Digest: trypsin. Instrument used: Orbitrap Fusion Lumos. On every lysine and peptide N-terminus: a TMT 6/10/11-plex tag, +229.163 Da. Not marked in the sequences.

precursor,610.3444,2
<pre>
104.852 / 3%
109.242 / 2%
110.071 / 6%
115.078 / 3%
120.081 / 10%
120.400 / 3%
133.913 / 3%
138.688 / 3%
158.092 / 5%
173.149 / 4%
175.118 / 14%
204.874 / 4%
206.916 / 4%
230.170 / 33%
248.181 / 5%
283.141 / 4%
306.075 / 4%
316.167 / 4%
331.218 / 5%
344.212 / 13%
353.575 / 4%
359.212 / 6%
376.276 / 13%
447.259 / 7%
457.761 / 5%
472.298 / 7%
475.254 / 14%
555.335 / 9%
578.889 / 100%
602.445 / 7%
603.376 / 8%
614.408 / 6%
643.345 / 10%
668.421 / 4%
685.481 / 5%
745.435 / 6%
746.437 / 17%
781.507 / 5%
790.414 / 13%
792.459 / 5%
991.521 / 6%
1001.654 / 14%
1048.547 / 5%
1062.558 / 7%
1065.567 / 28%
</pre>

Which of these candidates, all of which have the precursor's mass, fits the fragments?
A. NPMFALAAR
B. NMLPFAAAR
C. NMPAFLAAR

C.

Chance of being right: 98%
Peak identities: 120.081 is immonium F, 158.092 is y1-NH3, 175.118 is y1, 230.170 is tag ion, 316.167 is internal PAF, 344.212 is b1, 447.259 is a2, 475.254 is b2, 643.345 is b4, 745.435 is y7, 790.414 is b5